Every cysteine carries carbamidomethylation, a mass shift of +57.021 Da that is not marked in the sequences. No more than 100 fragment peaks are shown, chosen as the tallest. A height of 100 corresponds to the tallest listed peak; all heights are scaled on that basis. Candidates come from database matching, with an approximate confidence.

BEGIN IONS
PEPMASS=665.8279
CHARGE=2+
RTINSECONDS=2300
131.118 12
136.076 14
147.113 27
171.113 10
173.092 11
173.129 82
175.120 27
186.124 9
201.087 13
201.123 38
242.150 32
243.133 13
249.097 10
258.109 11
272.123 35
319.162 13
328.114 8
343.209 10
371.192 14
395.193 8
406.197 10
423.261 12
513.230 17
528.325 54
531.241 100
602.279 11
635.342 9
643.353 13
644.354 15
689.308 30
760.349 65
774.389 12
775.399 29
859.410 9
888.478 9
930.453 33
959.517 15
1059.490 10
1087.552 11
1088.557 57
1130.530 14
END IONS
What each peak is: y1 +K 147.113, y3 +N(deam)G 319.162, y5 +PD 531.241, y6 +A 602.279, y7 +S 689.308, y8 +A 760.349, y9 +V 859.410, y10 +A 930.453, y11 +E 1059.490, y12 +A 1130.530, b2 +TV 201.123, y2-H2O 186.124, y5-H2O 513.230, a2 173.129, internal VA 171.113, internal AE-CO 173.092, internal AE 201.087, internal AVA 242.150, internal AEA 272.123, internal PDN(deam) 328.114, internal VAEA 371.192
Match: TVAEAVASAPDN(deam)GK [0.98]
Matched intensity: 62%
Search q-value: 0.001
From protein: Pectinesterase (KK1_013734, A0A151TK85)
Position in protein: 252-265
Species: Cajanus cajan
Observed mass: 1329.641 Da
Order taken from the database: T1-V2, P10-D11, N12-G13

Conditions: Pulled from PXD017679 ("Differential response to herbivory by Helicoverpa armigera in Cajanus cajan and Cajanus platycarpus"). The sample derives from Cajanus cajan. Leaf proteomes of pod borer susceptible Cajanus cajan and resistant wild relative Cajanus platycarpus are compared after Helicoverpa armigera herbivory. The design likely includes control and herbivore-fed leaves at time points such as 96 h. Experimental condition: material: leaf. enzyme=trypsin. Acquisition was done on Q Exactive HF.